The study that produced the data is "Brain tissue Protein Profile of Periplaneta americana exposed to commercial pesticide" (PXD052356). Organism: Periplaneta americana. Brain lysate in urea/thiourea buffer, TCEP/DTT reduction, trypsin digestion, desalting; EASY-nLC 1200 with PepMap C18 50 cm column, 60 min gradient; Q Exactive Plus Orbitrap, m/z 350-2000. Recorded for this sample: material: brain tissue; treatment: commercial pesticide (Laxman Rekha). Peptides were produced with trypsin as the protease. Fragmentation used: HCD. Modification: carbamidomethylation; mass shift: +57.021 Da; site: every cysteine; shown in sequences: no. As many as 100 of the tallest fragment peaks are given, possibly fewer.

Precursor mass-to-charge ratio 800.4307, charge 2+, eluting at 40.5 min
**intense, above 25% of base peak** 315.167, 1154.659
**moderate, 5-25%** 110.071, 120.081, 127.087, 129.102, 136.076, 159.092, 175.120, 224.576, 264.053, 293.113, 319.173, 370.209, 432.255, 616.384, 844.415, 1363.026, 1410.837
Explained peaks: 175.120 y1+, 315.167 b3+, 319.173 y3+, 432.255 y4+, 616.384 y6+, 1154.659 y11+
Putative IDs:
1) LSNMPDVNIAIISGR (fairly confident, 90%)
Chemical formula: C68H118N20O22S | Mass error: +1.1 ppm | Explained intensity: 57% | Bonds covered: 6 of 14 | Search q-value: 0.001 | Protein's organism: Periplaneta americana | Precursor neutral mass: 1598.847 Da | Order taken from the database: L1-N3, P5-I9, A10-I11, S13-G14